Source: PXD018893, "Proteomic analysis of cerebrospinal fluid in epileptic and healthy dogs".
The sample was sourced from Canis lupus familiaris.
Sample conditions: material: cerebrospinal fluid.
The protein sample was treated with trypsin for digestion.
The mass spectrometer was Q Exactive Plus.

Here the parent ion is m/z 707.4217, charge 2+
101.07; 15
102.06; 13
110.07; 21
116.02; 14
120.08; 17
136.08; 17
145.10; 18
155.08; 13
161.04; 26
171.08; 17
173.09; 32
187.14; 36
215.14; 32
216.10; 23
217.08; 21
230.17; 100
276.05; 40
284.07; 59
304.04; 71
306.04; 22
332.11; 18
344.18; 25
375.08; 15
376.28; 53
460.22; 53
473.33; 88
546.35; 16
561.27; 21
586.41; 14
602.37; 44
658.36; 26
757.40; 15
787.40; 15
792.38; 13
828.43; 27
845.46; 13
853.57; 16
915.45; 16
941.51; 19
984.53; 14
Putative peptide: [TMT6plex]-DDTPVALPK[TMT6plex]
P(correct): 0.99
PTMs: a TMT 6/10/11-plex tag on the N-terminus and a TMT 6/10/11-plex tag on K9 | Molecular formula: C58[13C]8H110N12[15N]2O19 | Calculated mass: 1412.8281 Da | Mass error: +0.5 ppm | Share of listed intensity explained: 35% | Bonds covered: 6 of 8 | Measured neutral mass: 1412.829 Da
Explained peaks: 230.17 = tag ion | 376.28 = y1 | 460.22 = b2 | 473.33 = y2 | 561.27 = b3 | 757.40 = b5 | 828.43 = b6 | 853.57 = y6 | 941.51 = b7